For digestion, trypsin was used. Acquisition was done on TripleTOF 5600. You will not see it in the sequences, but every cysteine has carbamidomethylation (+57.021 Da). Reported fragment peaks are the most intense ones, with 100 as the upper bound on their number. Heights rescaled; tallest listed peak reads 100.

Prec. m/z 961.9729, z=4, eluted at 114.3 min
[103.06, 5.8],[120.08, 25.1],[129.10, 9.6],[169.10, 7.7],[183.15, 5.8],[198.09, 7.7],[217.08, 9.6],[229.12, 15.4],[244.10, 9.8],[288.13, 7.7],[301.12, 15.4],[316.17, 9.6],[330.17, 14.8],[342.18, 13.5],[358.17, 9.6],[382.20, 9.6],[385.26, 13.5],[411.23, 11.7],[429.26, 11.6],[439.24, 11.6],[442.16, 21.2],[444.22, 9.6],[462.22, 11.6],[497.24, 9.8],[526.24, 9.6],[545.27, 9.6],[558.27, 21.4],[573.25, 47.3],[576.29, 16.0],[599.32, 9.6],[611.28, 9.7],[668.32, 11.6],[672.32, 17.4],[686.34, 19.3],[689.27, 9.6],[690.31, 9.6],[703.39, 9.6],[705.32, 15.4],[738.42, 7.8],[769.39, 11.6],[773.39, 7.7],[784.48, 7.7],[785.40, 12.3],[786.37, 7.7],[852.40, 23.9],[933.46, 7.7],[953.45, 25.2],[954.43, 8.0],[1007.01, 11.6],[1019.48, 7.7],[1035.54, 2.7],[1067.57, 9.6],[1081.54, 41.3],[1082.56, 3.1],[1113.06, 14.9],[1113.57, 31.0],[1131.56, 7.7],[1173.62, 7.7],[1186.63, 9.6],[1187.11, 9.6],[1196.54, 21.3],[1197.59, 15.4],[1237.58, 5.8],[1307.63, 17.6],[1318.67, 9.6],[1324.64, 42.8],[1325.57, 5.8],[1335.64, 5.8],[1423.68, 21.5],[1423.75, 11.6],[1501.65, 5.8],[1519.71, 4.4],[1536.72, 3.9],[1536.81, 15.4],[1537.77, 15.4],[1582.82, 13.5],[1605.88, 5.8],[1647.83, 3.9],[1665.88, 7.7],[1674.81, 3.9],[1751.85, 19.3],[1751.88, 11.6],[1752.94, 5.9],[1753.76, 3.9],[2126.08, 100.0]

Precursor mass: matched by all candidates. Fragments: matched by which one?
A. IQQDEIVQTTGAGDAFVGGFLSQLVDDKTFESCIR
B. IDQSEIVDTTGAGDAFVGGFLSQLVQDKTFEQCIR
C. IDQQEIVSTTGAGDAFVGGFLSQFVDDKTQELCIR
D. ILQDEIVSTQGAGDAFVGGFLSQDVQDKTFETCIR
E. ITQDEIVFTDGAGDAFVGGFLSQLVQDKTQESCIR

The answer is IDQSEIVDTTGAGDAFVGGFLSQLVQDKTFEQCIR, option B.

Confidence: firm
Identified fragments: 120.08 [Imm-F], 229.12 [b(2)+], 330.17 [SEI internal], 444.22 [b(4)+], 573.25 [b(5)+], 576.29 [y(4)+], 668.32 [b(6)-H2O+], 686.34 [b(6)+], 705.32 [y(5)+], 785.40 [b(7)+], 852.40 [y(6)+], 953.45 [y(7)+], 1081.54 [y(8)+], 1113.06 [y(19)++], 1113.57 [y(19)++ iso1], 1186.63 [y(20)++], 1307.63 [y(10)-NH3+], 1324.64 [y(10)+], 1423.68 [y(11)+], 1536.81 [y(12)+], 1647.83 [y(13)-NH3+], 1751.88 [y(14)+], 2126.08 [y(18)+]